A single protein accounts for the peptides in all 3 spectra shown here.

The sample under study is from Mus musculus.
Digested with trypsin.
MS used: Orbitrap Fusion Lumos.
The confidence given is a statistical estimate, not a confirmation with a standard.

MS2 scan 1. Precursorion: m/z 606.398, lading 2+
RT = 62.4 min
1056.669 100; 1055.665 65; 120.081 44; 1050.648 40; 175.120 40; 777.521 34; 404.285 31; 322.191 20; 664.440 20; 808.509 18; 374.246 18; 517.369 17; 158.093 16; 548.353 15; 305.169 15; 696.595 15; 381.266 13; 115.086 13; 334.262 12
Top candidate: (tmtpro)-VLFLLFR
How sure: 99%
Close rivals: nothing close
Interpreted peaks: 175.120 = y(1), 322.191 = y(2), 548.353 = y(4), 808.509 = y(6), 404.285 = b(1), 517.369 = b(2), 664.440 = b(3), 777.521 = b(4), 158.093 = y(1)-NH3, 374.246 = internal LFL, 120.081 = imm F

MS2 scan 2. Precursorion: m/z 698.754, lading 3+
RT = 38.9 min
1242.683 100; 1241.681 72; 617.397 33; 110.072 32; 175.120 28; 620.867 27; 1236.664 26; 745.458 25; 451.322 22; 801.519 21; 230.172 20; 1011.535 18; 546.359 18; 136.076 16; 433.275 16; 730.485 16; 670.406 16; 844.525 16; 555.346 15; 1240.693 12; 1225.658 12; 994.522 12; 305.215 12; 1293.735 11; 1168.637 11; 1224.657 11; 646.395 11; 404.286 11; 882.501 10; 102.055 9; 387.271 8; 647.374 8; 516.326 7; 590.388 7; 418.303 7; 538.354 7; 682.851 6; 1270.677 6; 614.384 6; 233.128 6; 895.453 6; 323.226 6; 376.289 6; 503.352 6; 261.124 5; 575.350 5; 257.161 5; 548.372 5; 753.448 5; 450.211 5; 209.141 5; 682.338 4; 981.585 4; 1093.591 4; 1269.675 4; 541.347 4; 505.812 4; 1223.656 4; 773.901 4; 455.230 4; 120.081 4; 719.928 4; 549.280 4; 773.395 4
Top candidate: (tmtpro)-QLALAPGGTHVVALVSTR
How sure: 99%
Close rivals: nothing close
Interpreted peaks: 175.120 = y(1), 575.350 = y(5), 646.395 = y(6), 745.458 = y(7), 844.525 = y(8), 981.585 = y(9), 1293.735 = y(13), 647.374 = y(13) 2+, 433.275 = b(1), 546.359 = b(2), 617.397 = b(3), 730.485 = b(4), 801.519 = b(5), 450.211 = internal PGGTH, 549.280 = internal PGGTHV, 110.072 = imm H, 305.215 = intact tag
Apparently also in the isolation window: (tmtpro)-VVSYEEIVR, charge 2, m/z 699.41; its peaks: 387.271 = y(3), 503.352 = b(2), 590.388 = b(3), 753.448 = b(4), 895.453 = y(7), 994.522 = y(8), 1011.535 = b(6)

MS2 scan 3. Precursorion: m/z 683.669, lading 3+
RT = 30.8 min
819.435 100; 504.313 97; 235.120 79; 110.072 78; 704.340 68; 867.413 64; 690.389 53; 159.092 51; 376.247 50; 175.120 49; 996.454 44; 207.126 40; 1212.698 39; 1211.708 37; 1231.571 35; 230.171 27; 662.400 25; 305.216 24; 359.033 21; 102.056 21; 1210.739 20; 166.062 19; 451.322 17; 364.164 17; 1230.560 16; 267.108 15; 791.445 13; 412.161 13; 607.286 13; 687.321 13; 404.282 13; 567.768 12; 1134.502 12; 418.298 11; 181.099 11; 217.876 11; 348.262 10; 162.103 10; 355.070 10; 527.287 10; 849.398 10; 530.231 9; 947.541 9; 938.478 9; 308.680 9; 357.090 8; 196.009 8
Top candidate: (tmtpro)-AQWEPHEYPATMER
How sure: 99%
Close rivals: nothing close
Interpreted peaks: 175.120 = y(1), 607.286 = y(5), 704.340 = y(6), 867.413 = y(7), 996.454 = y(8), 1230.560 = y(10), 376.247 = b(1), 504.313 = b(2), 690.389 = b(3), 819.435 = b(4), 687.321 = y(6)-NH3, 849.398 = y(7)-H2O, 348.262 = a(1), 662.400 = a(3), 791.445 = a(4), 207.126 = internal PH-CO, 235.120 = internal PH, 267.108 = internal HE, 364.164 = internal EPH, 530.231 = internal PATME, 102.056 = imm E, 110.072 = imm H, 159.092 = imm W, 305.216 = intact tag

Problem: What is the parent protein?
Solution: WD repeat-containing protein 81 (Wdr81, Q5ND34).